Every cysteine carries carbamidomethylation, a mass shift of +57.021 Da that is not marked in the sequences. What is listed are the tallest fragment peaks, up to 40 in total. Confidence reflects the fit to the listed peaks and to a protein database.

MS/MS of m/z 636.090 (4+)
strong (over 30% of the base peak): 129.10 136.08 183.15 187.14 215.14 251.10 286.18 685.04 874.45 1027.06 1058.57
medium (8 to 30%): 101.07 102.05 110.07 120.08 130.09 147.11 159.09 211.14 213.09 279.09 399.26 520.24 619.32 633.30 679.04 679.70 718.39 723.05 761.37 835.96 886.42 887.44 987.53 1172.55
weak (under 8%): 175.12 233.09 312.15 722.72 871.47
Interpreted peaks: 251.10 a2+ | 685.04 y19+++ | 136.08 immonium Y | 286.18 y5-NH3++ | 129.10 y1-H2O+ | 1027.06 y19++ | 761.37 b14-H2O++ | 147.11 y1+ | 110.07 immonium H | 835.96 y15++ | 723.05 y20+++ isotope | 102.05 immonium E | 279.09 b2+ | 130.09 y1-NH3+ | 101.07 immonium Q | 312.15 internal PDV | 722.72 y20+++ | 871.47 y16++
Candidates:
- DYPLPDVAHVTMLSASQKALKEK, strong
Elemental formula: C113H185N29O35S
Monoisotopic mass: 2540.3309 Da
Intensity explained: 44%
Bond coverage: 6 of 22
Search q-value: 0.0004
Source protein: Cytochrome c oxidase subunit 4 isoform 1, mitochondrial (Cox4i1, P19783)
Location: 43-65
Observed mass: 2540.331 Da
Residues whose order the peaks leave open: D1-Y2, P5-V7, H9-E22

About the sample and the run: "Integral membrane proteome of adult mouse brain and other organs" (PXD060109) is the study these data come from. The sample was obtained from Mus musculus. Sample conditions: genotype: wild type; material: heart; extract: integral membrane fraction (carbonate-extracted); time: adult. Proteins were subjected to digestion with trypsin.